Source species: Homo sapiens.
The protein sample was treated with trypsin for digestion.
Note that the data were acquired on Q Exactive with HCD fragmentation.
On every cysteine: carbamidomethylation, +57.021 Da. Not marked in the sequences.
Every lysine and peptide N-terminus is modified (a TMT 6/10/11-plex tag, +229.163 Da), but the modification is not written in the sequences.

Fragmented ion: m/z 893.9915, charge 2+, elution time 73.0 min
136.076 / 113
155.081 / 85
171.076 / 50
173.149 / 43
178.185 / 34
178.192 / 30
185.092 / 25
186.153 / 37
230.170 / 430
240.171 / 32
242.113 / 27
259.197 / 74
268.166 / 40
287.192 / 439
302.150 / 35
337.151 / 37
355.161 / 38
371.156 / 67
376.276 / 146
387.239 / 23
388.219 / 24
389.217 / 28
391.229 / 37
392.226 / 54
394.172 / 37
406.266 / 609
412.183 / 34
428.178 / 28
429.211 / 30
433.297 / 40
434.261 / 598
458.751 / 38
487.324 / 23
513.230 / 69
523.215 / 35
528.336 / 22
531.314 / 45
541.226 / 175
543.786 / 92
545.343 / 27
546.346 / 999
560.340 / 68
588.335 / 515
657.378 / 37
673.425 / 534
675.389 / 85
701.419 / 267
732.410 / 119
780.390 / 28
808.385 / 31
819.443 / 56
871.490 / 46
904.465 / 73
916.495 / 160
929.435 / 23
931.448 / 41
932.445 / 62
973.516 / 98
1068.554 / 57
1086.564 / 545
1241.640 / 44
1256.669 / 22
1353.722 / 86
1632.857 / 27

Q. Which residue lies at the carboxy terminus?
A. It is lysine (K).

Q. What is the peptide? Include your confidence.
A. GFPGLP(+15.99)GPSGEP(+15.99)GK
Estimated probability: 90%

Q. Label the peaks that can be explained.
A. {"155.081": "internal PG", "171.076": "internal P(+15.99)G", "185.092": "internal PS", "230.170": "tag ion", "242.113": "internal GPS", "259.197": "a1+", "268.166": "internal PGL", "287.192": "b1+", "302.150": "internal FPG", "355.161": "internal P(+15.99)GPS", "371.156": "internal PSGE", "376.276": "y1+", "406.266": "a2+", "412.183": "internal P(+15.99)GPSG", "433.297": "y2+", "434.261": "b2+", "458.751": "y7++", "528.336": "y3-H2O+", "531.314": "b3+", "541.226": "internal P(+15.99)GPSGE", "543.786": "y9++", "546.346": "y3+", "560.340": "a4+", "588.335": "b4+", "657.378": "y4-H2O+", "673.425": "a5+", "675.389": "y4+", "701.419": "b5+", "732.410": "y5+", "819.443": "y6+", "871.490": "b7+", "916.495": "y7+", "973.516": "y8+", "1068.554": "y9-H2O+", "1086.564": "y9+", "1241.640": "b11+", "1256.669": "y11+", "1353.722": "y12+"}